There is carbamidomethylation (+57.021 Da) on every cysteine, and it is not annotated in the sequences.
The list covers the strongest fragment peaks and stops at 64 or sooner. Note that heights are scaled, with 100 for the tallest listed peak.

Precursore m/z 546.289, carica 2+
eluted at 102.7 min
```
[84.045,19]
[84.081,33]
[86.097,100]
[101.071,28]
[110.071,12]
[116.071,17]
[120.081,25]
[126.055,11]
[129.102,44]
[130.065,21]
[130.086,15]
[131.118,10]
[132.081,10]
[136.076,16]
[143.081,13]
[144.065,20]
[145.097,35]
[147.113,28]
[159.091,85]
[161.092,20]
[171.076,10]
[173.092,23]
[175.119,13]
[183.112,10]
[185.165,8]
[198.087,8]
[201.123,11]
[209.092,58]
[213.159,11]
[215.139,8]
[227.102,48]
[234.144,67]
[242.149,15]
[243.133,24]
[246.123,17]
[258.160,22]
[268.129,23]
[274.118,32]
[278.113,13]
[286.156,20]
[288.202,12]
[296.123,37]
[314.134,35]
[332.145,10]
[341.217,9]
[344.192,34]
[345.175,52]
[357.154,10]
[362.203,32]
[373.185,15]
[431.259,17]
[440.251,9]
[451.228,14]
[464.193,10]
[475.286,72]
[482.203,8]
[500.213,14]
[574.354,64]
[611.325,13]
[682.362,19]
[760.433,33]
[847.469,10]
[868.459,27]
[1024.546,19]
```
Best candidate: [Acetyl]-TTSWVLQSK
P(correct): 99%
Calculated monoisotopic mass: 1090.5659 Da; Matched intensity: 64%; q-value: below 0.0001; Neutral mass: 1090.563 Da
Annotated peaks: imm(Q-NH3) at 84.045 | imm(K-NH3) at 84.081 | imm(L/I) at 86.097 | imm(Q) at 101.071 | a1 at 116.071 | y1-H2O at 129.102 | y1-NH3 at 130.086 | b1 at 144.065 | y1 at 147.113 | imm(W) at 159.091 | int VL-CO at 185.165 | int VL at 213.159 | b2-H2O at 227.102 | y2 at 234.144 | int LQ at 242.149 | int SW-CO at 246.123 | int WV-CO at 258.160 | int SW at 274.118 | int WV at 286.156 | b3-H2O at 314.134 | b3 at 332.145 | int VLQ at 341.217 | y3-H2O at 344.192 | y3-NH3 at 345.175 | y3 at 362.203 | int SWV at 373.185 | y4 at 475.286 | b4-H2O at 500.213 | y5 at 574.354 | y6 at 760.433 | y7 at 847.469
Another precursor seems to contribute: TALEVVGVSVAGHEIR, 3+, precursor 546.30. Ions: b2 at 173.092 | y1 at 175.119 | y2 at 288.202 | y5 at 611.325 | y6 at 682.362 | y8 at 868.459 | y10 at 1024.546

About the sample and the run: Sample origin: Schistosoma mansoni. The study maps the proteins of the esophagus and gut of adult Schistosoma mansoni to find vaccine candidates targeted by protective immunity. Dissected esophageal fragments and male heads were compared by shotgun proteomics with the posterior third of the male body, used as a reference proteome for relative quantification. Conditions of this sample: material: male posterior third (back end); time: adult, 45 days after mouse infection; sex: male. Protein cleavage by trypsin.